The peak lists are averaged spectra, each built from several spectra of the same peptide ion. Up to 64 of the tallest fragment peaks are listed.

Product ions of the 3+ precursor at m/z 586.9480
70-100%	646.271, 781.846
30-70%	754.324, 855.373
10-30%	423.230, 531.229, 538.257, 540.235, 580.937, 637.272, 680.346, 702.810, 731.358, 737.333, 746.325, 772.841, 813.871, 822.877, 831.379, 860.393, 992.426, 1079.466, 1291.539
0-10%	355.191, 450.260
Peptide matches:
1. PVASLPDSHTTDDTFR - 99%
Mods: none; Chemical formula: C75H115N21O28; Theoretical neutral mass: 1757.8220 Da; Matched intensity: 93%; Order not shown by the fragments: P6-D7, T11-D12, T14-R16
Assignments:
y3	423.230
y4	538.257
y6	754.324
y7	855.373
y8	992.426
y9	1079.466
y9^2+	540.235
y11	1291.539
y11^2+	646.271
y12^2+	702.810
y13^2+	746.325
y14^2+	781.846
y15^2+	831.379
b4	355.191
b7	680.346
y9-H2O^2+	531.229
y11-H2O^2+	637.272
y13-H2O^2+	737.333
y14-H2O^2+	772.841
y15-NH3^2+	822.877
b5-H2O	450.260
prec-H2O^3+	580.937

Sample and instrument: Biological source: Zea mays. The peptide ions were fragmented by CID.